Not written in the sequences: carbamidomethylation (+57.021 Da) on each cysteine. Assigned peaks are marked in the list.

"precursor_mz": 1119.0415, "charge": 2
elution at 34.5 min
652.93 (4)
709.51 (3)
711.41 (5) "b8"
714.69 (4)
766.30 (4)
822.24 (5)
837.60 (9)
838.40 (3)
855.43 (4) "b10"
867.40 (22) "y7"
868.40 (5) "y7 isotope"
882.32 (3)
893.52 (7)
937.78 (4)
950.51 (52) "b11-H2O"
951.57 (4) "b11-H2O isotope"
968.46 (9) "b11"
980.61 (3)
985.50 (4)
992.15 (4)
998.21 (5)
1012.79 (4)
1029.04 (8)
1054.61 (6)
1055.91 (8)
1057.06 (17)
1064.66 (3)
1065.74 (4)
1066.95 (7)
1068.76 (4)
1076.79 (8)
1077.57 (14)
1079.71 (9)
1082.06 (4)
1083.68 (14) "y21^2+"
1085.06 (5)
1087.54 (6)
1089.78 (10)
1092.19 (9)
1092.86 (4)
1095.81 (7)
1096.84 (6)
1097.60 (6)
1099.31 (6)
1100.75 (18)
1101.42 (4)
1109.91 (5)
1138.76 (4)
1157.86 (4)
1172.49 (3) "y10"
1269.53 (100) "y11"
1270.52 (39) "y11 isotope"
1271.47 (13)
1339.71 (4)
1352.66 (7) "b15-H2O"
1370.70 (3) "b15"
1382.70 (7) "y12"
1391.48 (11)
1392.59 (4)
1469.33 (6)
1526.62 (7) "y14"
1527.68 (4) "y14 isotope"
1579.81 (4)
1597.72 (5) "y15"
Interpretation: AGDVLALAGSIPSSMPSDTYER, 0.99
Mods: none
Theoretical neutral mass: 2236.0682 Da
Precursor error: +0.1 ppm
Explained intensity: 49%
Bonds covered: 7 of 21
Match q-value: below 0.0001
Precursor neutral mass: 2236.068 Da
Residues the ladder does not order: G2-L7, G9-S10, S13-M15, P16-R22

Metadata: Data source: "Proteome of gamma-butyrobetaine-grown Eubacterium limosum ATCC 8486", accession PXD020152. This one is from Eubacterium limosum. Conditions of this sample: strain: ATCC 8486; genome: CP019962.1; material: cells; treatment: gamma-butyrobetaine as growth substrate; dose: 50 mM; medium: defined anaerobic low salt medium. Digestion protease: trypsin. The instrument in this experiment was Orbitrap Fusion. Fragments were measured at unit resolution, so match them within 0.5 m/z.